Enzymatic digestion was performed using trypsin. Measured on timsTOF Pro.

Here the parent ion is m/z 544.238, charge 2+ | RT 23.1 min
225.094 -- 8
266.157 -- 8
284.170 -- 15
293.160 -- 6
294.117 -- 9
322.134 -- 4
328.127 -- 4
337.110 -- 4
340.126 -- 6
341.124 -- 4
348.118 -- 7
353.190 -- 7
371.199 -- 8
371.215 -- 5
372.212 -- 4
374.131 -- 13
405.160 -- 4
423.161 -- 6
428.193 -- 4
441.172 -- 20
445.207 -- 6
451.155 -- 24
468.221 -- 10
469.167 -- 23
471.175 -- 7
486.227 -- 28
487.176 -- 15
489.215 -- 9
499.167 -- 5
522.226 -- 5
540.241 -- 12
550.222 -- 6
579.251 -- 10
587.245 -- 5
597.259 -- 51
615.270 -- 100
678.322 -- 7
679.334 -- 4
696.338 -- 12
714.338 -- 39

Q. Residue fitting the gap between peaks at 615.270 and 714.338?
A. Observed difference: 99.068. Matching residue: valine (V). Residue mass: 99.068.

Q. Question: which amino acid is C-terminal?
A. Lysine [K].

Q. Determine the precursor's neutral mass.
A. 1086.461 Da, i.e. (m/z − 1.00728) × 2.

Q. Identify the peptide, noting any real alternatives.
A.
1) (pyro)-QDFVEDSHK (99%)

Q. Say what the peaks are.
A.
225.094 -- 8 [none]
266.157 -- 8 [y(2)-H2O]
284.170 -- 15 [y(2)]
293.160 -- 6 [none]
294.117 -- 9 [none]
322.134 -- 4 [none]
328.127 -- 4 [none]
337.110 -- 4 [none]
340.126 -- 6 [internal-DSH]
341.124 -- 4 [none]
348.118 -- 7 [none]
353.190 -- 7 [y(3)-H2O]
371.199 -- 8 [y(3)]
371.215 -- 5 [none]
372.212 -- 4 [none]
374.131 -- 13 [b(3)]
405.160 -- 4 [none]
423.161 -- 6 [none]
428.193 -- 4 [none]
441.172 -- 20 [none]
445.207 -- 6 [none]
451.155 -- 24 [none]
468.221 -- 10 [y(4)-H2O]
469.167 -- 23 [internal-EDSH]
471.175 -- 7 [none]
486.227 -- 28 [y(4)]
487.176 -- 15 [none]
489.215 -- 9 [none]
499.167 -- 5 [none]
522.226 -- 5 [none]
540.241 -- 12 [none]
550.222 -- 6 [none]
579.251 -- 10 [none]
587.245 -- 5 [none]
597.259 -- 51 [y(5)-H2O]
615.270 -- 100 [y(5)]
678.322 -- 7 [none]
679.334 -- 4 [none]
696.338 -- 12 [none]
714.338 -- 39 [y(6)]

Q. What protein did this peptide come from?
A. Serpin domain-containing protein (A0A8C2HLP0, Cyprinus carpio), residues 199 to 207 (not unique: other genes encoding it, 2).

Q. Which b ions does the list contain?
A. b3.